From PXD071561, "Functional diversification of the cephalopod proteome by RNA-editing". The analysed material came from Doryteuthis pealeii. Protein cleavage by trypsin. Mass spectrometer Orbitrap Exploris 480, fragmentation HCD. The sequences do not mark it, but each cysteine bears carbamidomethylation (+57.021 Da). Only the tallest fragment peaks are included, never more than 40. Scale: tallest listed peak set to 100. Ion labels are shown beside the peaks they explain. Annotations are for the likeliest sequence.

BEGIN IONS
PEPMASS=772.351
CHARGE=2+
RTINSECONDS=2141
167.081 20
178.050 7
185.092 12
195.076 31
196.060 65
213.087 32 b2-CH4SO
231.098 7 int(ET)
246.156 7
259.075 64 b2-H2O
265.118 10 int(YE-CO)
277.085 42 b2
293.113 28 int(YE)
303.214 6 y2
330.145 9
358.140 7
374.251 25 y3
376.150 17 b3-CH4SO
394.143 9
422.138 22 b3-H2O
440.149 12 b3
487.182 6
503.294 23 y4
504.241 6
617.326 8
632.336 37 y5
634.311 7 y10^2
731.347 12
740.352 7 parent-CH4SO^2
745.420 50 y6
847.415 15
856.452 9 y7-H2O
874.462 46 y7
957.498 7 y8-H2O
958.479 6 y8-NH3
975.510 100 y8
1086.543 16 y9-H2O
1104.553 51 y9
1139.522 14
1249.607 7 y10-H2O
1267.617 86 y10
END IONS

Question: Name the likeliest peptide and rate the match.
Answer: EM(ox)YETELEEARK
Match confidence: 0.99
Other contenders: nothing close

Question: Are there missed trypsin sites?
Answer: Cleavage was missed after R11, for a total of 1.